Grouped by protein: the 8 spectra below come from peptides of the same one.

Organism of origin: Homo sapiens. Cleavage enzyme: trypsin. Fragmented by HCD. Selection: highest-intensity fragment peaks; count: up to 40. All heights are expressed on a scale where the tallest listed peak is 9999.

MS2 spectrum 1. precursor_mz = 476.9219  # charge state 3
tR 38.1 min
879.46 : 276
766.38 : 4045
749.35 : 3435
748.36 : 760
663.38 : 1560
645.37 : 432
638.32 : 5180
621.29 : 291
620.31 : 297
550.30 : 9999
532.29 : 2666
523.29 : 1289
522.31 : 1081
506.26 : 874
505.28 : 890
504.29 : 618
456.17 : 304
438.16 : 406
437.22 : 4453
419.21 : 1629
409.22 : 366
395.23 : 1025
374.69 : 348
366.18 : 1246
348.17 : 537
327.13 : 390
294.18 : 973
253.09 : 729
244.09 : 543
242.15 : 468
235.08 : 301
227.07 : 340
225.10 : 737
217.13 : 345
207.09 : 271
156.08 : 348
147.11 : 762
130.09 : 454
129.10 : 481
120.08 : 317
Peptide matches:
* N(deam)HIAIIQDQTFK [secure]
Ion assignments: 147.11 = y1; 294.18 = y2; 395.23 = y3; 523.29 = y4; 638.32 = y5; 766.38 = y6; 879.46 = y7; 532.29 = y9^2+; 253.09 = b2; 366.18 = b3; 437.22 = b4; 550.30 = b5; 663.38 = b6; 129.10 = y1-18; 130.09 = y1-17; 505.28 = y4-18; 506.26 = y4-17; 620.31 = y5-18; 621.29 = y5-17; 748.36 = y6-18; 749.35 = y6-17; 374.69 = y6-18^2+; 235.08 = b2-18; 348.17 = b3-18; 419.21 = b4-18; 645.37 = b6-18; 225.10 = a2; 409.22 = a4; 522.31 = a5; 242.15 = int. IQ; 244.09 = int. QD; 120.08 = imm F

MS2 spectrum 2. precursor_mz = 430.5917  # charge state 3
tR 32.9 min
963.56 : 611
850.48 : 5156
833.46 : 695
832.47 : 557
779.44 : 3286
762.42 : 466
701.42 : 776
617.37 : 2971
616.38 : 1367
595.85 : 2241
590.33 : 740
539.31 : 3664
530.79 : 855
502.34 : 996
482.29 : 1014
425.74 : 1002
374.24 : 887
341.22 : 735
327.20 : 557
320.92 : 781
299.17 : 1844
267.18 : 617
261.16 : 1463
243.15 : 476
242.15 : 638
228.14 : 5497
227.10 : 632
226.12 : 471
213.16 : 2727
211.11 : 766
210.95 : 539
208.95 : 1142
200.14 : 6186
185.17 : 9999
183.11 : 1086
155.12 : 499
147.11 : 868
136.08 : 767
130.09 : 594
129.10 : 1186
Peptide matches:
* VLNLAYNKINK [secure]
Ion assignments: 147.11 = y1; 261.16 = y2; 374.24 = y3; 502.34 = y4; 616.38 = y5; 779.44 = y6; 850.48 = y7; 425.74 = y7^2+; 963.56 = y8; 482.29 = y8^2+; 539.31 = y9^2+; 595.85 = y10^2+; 213.16 = b2; 327.20 = b3; 129.10 = y1-18; 130.09 = y1-17; 243.15 = y2-18; 762.42 = y6-17; 833.46 = y7-17; 530.79 = y9-17^2+; 185.17 = a2; 200.14 = int. LN-28; 228.14 = int. LN; 299.17 = int. NLA; 341.22 = int. LNL; 136.08 = imm Y

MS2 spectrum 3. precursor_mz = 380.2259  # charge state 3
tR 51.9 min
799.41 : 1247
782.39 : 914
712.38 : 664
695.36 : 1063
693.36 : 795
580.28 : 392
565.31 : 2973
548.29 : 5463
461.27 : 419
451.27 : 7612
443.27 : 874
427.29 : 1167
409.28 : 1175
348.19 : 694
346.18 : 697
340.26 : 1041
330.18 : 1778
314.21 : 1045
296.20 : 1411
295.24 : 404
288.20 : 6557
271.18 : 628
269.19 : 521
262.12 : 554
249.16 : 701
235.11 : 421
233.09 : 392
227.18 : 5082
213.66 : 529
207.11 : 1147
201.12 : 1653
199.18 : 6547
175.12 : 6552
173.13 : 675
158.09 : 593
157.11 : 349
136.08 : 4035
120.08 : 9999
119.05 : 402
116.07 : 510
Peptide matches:
* LLLSFNYIR [secure]
Ion assignments: 175.12 = y1; 288.20 = y2; 451.27 = y3; 565.31 = y4; 712.38 = y5; 799.41 = y6; 227.18 = b2; 340.26 = b3; 427.29 = b4; 157.11 = y1-18; 158.09 = y1-17; 271.18 = y2-17; 548.29 = y4-17; 695.36 = y5-17; 782.39 = y6-17; 409.28 = b4-18; 199.18 = a2; 173.13 = int. LS-28; 201.12 = int. LS; 207.11 = int. SF-28; 235.11 = int. SF; 262.12 = int. FN; 296.20 = int. LLS-18; 314.21 = int. LLS; 330.18 = int. LSF-18; 348.19 = int. LSF; 461.27 = int. LLSF; 120.08 = imm F; 136.08 = imm Y

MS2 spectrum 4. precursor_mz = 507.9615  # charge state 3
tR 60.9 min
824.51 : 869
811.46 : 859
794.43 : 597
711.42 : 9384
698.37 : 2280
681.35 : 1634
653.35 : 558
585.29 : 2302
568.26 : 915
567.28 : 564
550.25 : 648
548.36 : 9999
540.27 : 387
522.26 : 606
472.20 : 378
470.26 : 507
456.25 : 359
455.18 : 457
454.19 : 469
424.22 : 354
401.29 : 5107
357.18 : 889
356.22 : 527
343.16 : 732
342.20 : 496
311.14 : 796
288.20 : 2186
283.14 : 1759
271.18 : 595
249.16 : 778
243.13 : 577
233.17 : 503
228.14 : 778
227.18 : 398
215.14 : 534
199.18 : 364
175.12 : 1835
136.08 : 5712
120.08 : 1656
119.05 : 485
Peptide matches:
* LENLDILYFLLR [secure]
Ion assignments: 175.12 = y1; 288.20 = y2; 401.29 = y3; 548.36 = y4; 711.42 = y5; 356.22 = y5^2+; 824.51 = y6; 243.13 = b2; 357.18 = b3; 470.26 = b4; 585.29 = b5; 698.37 = b6; 811.46 = b7; 271.18 = y2-17; 567.28 = b5-18; 568.26 = b5-17; 681.35 = b6-17; 794.43 = b7-17; 215.14 = a2; 199.18 = int. IL-28; 227.18 = int. IL; 228.14 = int. NL; 283.14 = int. YF-28; 311.14 = int. YF; 342.20 = int. LDI; 343.16 = int. NLD; 424.22 = int. LYF; 456.25 = int. NLDI; 472.20 = int. ENLD; 120.08 = imm F; 136.08 = imm Y

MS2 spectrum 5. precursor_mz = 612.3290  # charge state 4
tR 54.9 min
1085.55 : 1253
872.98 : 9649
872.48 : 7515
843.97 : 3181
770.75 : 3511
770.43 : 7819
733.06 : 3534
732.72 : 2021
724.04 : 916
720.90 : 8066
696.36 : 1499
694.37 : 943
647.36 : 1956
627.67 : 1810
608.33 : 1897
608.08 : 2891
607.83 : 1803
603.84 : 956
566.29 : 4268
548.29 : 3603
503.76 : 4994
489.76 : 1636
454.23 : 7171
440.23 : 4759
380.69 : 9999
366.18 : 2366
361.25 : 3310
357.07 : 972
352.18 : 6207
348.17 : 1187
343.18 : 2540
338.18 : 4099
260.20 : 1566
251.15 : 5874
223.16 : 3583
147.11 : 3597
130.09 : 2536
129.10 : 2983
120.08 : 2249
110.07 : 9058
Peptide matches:
* HLDLSHGFVFSLNSRVFETLK [secure]
Ion assignments: 147.11 = y1; 260.20 = y2; 361.25 = y3; 647.36 = y11^2+; 720.90 = y12^2+; 770.43 = y13^2+; 843.97 = y14^2+; 872.48 = y15^2+; 627.67 = y16^3+; 732.72 = y19^3+; 251.15 = b2; 366.18 = b3; 566.29 = b5; 352.18 = b6^2+; 380.69 = b7^2+; 454.23 = b8^2+; 503.76 = b9^2+; 129.10 = y1-18; 130.09 = y1-17; 348.17 = b3-18; 548.29 = b5-18; 343.18 = b6-18^2+; 1085.55 = b19-17^2+; 223.16 = a2; 338.18 = a3; 607.83 = precursor-18^4+; 608.08 = precursor-17^4+; 110.07 = imm H; 120.08 = imm F; 608.33 = precursor-17^4+ 13C; 733.06 = y19^3+ 13C; 872.98 = y15^2+ 13C

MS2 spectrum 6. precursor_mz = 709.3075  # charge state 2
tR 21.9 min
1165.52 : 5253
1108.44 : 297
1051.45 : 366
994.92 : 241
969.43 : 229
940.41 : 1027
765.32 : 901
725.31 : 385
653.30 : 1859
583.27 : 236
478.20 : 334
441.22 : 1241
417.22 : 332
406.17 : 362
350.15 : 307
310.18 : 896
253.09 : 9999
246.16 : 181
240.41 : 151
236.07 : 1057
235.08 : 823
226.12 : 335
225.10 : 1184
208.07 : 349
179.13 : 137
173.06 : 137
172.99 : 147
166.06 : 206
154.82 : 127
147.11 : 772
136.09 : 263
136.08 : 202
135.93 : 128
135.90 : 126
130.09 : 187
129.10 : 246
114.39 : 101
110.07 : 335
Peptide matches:
* DHPQGTEPDMYK [secure]
Ion assignments: 147.11 = y1; 310.18 = y2; 441.22 = y3; 653.30 = y5; 940.41 = y8; 1165.52 = y10; 583.27 = y10^2+; 253.09 = b2; 350.15 = b3; 478.20 = b4; 765.32 = b7; 1108.44 = b10; 129.10 = y1-18; 130.09 = y1-17; 1051.45 = y9-17; 235.08 = b2-18; 225.10 = a2; 226.12 = int. PQ; 110.07 = imm H; 136.08 = imm Y

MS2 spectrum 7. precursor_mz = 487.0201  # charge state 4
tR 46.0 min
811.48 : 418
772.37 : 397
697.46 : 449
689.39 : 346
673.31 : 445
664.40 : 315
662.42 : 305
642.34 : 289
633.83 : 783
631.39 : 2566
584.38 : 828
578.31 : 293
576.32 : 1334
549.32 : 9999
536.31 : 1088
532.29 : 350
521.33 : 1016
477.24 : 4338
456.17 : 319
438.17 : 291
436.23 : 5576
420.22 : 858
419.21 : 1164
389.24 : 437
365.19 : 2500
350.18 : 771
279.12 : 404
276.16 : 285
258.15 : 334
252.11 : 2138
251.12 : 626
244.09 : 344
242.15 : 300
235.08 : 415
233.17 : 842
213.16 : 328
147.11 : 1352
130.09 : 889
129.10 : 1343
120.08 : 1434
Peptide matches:
* NHIAIIQDQTFKFLEK [secure]
Ion assignments: 147.11 = y1; 276.16 = y2; 389.24 = y3; 536.31 = y4; 664.40 = y5; 811.48 = y6; 578.31 = y9^2+; 642.34 = y10^2+; 252.11 = b2; 365.19 = b3; 436.23 = b4; 549.32 = b5; 129.10 = y1-18; 130.09 = y1-17; 258.15 = y2-18; 633.83 = y10-17^2+; 235.08 = b2-17; 419.21 = b4-17; 532.29 = b5-17; 521.33 = a5; 242.15 = int. IQ; 244.09 = int. QD; 120.08 = imm F

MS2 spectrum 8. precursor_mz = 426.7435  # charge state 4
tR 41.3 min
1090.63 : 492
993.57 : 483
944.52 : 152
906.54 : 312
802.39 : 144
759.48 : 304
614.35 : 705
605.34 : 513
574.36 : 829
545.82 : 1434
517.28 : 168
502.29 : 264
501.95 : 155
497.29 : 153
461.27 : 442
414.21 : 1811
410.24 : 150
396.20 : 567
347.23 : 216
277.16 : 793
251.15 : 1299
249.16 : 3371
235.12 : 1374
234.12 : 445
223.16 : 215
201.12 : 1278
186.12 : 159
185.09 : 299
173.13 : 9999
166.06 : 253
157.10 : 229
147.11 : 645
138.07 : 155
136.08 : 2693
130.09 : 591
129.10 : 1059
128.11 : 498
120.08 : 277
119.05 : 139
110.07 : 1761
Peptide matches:
* SLYLHPSFGKLNSLK [secure]
Ion assignments: 147.11 = y1; 347.23 = y3; 461.27 = y4; 574.36 = y5; 759.48 = y7; 906.54 = y8; 993.57 = y9; 497.29 = y9^2+; 1090.63 = y10; 545.82 = y10^2+; 614.35 = y11^2+; 501.95 = y13^3+; 201.12 = b2; 129.10 = y1-18; 130.09 = y1-17; 605.34 = y11-18^2+; 173.13 = a2; 157.10 = int. PS-28; 185.09 = int. PS; 186.12 = int. GK; 223.16 = int. LH-28; 235.12 = int. HP; 249.16 = int. LY-28; 251.15 = int. LH; 277.16 = int. LY; 414.21 = int. YLH; 517.28 = int. PSFGK; 110.07 = imm H; 120.08 = imm F; 136.08 = imm Y; 502.29 = y13^3+ 13C

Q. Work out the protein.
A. Toll-like receptor 5 (TLR5, O60602).

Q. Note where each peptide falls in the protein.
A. LLLSFNYIR (51-59), SLYLHPSFGKLNSLK (159-173), HLDLSHGFVFSLNSRVFETLK (292-312), VLNLAYNKINK (316-326), NHIAIIQDQTFK (370-381), NHIAIIQDQTFKFLEK (370-385), LENLDILYFLLR (435-446), DHPQGTEPDMYK (681-692).

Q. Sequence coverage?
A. 11% coverage, from 96 of 858 residues.